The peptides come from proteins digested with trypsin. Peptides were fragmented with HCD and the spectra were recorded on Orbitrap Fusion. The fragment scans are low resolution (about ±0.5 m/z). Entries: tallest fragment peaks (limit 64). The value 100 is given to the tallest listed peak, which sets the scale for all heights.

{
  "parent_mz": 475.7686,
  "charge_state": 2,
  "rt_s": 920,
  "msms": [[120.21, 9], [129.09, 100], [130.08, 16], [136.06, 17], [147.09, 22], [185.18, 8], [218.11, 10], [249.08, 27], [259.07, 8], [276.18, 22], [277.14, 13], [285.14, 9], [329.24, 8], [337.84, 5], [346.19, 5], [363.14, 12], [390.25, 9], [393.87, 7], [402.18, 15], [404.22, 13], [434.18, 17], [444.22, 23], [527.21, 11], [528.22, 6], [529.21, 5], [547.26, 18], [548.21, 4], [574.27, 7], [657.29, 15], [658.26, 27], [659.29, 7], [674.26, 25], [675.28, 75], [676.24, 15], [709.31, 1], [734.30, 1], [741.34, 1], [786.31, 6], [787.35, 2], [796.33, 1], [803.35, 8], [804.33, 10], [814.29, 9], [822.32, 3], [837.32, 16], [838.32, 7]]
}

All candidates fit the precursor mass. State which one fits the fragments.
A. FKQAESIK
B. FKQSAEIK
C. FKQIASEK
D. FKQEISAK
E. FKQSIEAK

The answer is C. b and y ions matched to peaks: 10 for A, 10 for B, 13 for C, 10 for D and 10 for E.

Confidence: near certain
Interpreted peaks: 129.09 is y1-H2O | 147.09 is y1 | 218.11 is y4²⁺ | 259.07 is b2-NH3 or y2-NH3 | 276.18 is b2 or y2 | 346.19 is y3-NH3 | 363.14 is y3 | 402.18 is y7²⁺ | 404.22 is b3 | 434.18 is y4 | 547.26 is y5 | 548.21 is y5 13C | 657.29 is b6-H2O or y6-H2O | 658.26 is y6-NH3 or b6-NH3 | 675.28 is y6 | 676.24 is y6 13C | 803.35 is y7 | 804.33 is b7